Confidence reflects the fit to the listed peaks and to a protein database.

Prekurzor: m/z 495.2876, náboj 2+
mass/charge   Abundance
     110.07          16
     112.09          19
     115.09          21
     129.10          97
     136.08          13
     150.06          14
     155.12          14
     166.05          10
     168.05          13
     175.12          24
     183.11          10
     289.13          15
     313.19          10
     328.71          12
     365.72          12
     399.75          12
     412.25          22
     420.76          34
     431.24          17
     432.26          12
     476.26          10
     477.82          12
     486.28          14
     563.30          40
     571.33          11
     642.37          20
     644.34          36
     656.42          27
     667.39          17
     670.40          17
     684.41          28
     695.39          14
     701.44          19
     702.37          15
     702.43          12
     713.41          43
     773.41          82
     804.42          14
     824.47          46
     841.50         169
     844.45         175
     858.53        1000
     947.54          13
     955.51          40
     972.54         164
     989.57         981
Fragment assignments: immonium R-NH3 at 112.09 | y1 at 150.06 | b2-NH3 at 183.11 | y2-NH3 at 289.13 | b8-NH3++ at 412.25 | b8++ at 420.76 | y8++ at 431.24 | y4 at 476.26 | precursor-H2O++ at 486.28 | y5 at 563.30 | b6 at 571.33 | a7 at 656.42 | b7-NH3 at 667.39 | b7 at 684.41 | y6-NH3 at 702.37 | y7-NH3 at 773.41 | y8-NH3 at 844.45 | precursor at 989.57
Call: KAARSGLRM
Probability correct: 90%
Modified residues: none
Calculated monoisotopic mass: 988.5600 Da
Precursor mass error: +0.6 ppm
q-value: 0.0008
Taxon: Homo sapiens
Precursor neutral mass: 988.561 Da
Order not shown by the fragments: A2-R4

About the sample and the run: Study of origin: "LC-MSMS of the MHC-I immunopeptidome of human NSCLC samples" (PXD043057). The origin of the sample is Homo sapiens. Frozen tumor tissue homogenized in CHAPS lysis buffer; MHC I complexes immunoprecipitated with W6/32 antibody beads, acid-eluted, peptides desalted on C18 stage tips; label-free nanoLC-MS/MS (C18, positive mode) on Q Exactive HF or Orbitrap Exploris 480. The sample: material: lung tumor tissue; clinical group: non-small cell lung carcinoma; extract: MHC class I immunoprecipitation (W6/32), eluted peptides. The peptides went into the measurement without being digested by a protease.